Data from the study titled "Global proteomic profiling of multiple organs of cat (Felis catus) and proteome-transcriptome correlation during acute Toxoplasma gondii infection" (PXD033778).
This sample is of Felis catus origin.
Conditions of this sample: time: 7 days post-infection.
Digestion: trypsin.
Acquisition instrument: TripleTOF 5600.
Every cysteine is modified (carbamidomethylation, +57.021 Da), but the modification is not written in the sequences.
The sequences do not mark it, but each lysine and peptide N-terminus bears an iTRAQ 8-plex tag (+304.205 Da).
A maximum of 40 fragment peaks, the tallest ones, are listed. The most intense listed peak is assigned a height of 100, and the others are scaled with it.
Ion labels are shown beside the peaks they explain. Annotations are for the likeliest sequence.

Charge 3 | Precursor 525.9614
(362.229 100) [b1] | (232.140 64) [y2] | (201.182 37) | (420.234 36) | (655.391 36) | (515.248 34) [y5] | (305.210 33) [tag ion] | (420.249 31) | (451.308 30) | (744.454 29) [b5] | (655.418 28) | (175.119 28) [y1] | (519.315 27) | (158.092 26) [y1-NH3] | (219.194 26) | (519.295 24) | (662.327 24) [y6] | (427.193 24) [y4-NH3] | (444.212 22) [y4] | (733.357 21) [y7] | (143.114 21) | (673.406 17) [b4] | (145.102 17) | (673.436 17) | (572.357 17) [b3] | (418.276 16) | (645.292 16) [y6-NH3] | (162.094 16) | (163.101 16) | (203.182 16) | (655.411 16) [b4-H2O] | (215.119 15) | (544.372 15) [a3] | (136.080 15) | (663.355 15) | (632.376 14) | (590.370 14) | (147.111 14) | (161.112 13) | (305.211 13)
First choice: GPITAVAFAPDGR
Assignment confidence: 99%
Modified residues: only the fixed ones | Formula: C64[13C]7H114N19[15N]O20 | Calculated mass: 1574.8723 Da | Share of listed intensity explained: 49% | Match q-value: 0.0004 | Protein match: WDR72-like alpha-solenoid domain-containing protein (WDR7, A0ABI7YG61) | Protein positions: 1413-1425 | Organism: Felis catus | Measured neutral mass: 1574.862 Da